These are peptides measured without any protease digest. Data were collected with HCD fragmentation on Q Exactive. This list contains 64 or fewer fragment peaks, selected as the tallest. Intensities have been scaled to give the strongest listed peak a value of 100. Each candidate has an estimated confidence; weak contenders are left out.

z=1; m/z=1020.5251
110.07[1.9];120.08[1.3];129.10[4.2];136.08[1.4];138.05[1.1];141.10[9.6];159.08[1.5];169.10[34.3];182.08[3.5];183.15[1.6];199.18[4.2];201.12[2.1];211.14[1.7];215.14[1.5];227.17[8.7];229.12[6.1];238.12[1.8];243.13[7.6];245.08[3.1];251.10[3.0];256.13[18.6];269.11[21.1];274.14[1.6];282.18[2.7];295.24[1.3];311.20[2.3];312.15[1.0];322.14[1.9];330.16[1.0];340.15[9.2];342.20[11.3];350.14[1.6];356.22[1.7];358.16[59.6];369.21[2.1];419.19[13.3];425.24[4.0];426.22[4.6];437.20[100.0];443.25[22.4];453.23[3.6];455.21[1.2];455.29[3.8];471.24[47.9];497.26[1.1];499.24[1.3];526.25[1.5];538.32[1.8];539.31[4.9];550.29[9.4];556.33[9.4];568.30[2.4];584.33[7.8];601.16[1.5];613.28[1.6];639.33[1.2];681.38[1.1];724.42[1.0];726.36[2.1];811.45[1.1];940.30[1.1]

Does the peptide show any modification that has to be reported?
No modifications to list.

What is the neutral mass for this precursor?
The calculation (m/z − 1.00728) × 1 returns 1019.518 Da.

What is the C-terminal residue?
Y = tyrosine.

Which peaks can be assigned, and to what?
y1: 182.08
y2: 269.11
y3: 340.15
y4: 437.20
y5: 550.29
b2: 243.13
b3: 358.16
b4: 471.24
b5: 584.33
b6: 681.38
y2-H2O: 251.10
y3-H2O: 322.14
y4-H2O: 419.19
b4-H2O: 453.23
a2: 215.14
a3: 330.16
a4: 443.25
a5: 556.33
int PA-CO: 141.10
int AS: 159.08
int PA: 169.10
int LP-CO: 183.15
int LL-CO: 199.18
int DL-CO: 201.12
int LP: 211.14
int LL: 227.17
int DL: 229.12
int PAS-H2O: 238.12
int ED: 245.08
int PAS: 256.13
int LPA: 282.18
int DLL: 342.20
int LPAS: 369.21
Imm-Y: 136.08

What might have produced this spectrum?
IEDLLPASY (secure, 99%)

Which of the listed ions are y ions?
y1, y2, y3, y4 and y5.